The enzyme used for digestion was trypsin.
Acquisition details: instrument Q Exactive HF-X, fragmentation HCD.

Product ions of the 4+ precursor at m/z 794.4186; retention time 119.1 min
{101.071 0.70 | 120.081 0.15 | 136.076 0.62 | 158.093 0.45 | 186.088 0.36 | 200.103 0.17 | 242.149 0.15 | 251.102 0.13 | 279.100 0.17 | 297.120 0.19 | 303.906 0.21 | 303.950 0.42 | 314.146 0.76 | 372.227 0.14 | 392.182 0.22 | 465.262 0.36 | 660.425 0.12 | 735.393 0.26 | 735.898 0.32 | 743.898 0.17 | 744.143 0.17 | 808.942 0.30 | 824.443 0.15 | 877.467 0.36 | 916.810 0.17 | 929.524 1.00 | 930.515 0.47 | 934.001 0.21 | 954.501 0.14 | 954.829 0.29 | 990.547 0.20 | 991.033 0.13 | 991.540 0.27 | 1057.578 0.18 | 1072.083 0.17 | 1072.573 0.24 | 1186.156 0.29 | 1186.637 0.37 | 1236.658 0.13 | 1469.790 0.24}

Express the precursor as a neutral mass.
By the relation M = (m/z − 1.00728) × 4, M is 3173.645 Da.

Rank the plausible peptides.
NAQLDYVDLYIIHFPMALQPGDKLFPR (very strong)

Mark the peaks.
y8 929.524 | b3 314.146 | imm Q 101.071 | imm Y 136.076 | a2 158.093 | y15(2+) 877.467 | y8(2+) 465.262 | b2 186.088 | y13(2+) 13C 735.898 | y14(2+) 808.942 | y20(2+) 1186.156 | y24(3+) 13C 954.829 | y13(2+) 735.393 | y13 1469.790 | int(LDY) 392.182 | y16(2+) 934.001 | y17(2+) 990.547 | b3-NH3 297.120 | y9 1057.578 | int(DY) 279.100 | y23(3+) 916.810 | y18(2+) 1072.083 | int(AQ) 200.103 | imm F 120.081 | int(QL) 242.149 | y24(3+) 954.501 | int(DY-CO) 251.102 | y5 660.425